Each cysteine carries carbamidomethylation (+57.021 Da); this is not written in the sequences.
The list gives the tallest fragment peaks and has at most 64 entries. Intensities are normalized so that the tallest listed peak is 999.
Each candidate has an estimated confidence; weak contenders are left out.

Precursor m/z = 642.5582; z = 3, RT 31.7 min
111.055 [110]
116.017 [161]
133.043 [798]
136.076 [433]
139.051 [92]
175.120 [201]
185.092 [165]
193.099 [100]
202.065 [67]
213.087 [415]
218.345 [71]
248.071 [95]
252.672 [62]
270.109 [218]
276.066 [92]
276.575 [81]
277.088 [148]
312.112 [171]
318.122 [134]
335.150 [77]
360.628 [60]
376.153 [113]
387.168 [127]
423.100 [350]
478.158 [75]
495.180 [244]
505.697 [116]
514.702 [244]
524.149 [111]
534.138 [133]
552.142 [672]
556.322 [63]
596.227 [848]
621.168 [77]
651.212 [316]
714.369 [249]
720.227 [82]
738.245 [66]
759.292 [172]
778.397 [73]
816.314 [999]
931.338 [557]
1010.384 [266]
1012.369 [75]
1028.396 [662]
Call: CDM[Oxidation]EVSCPDGYTCCR
Probability correct: 99%
Theoretical neutral mass: 1924.6518 Da; Precursor error: +0.5 ppm; Share of listed intensity explained: 84%; Source protein: Progranulin (GRN, P28799); Organism: Homo sapiens; Order not fixed by the main ion series: C1-D2
Annotated peaks:
- 133.043: a1+
- 136.076: imm Y
- 175.120: y1+
- 185.092: internal PD-CO
- 213.087: internal PD
- 248.071: a2+
- 270.109: internal PDG
- 276.066: b2+
- 277.088: internal M[Oxidation]E
- 318.122: y2-NH3+
- 335.150: y2+
- 376.153: internal M[Oxidation]EV
- 423.100: b3+
- 478.158: y3-NH3+
- 495.180: y3+
- 505.697: y8-H2O++
- 514.702: y8++
- 524.149: a4+
- 534.138: b4-H2O+
- 552.142: b4+
- 596.227: y4+
- 651.212: b5+
- 720.227: b6-H2O+
- 738.245: b6+
- 759.292: y5+
- 816.314: y6+
- 931.338: y7+
- 1010.384: y8-H2O+
- 1028.396: y8+

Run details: Sampled organism(s): Homo sapiens. Experimental condition: material: urine; method: Orbitrap Exploris 480, FAIMS 3 compensation voltages, 180 min gradient. Proteolytic enzyme: trypsin. Precursor fragmentation: HCD.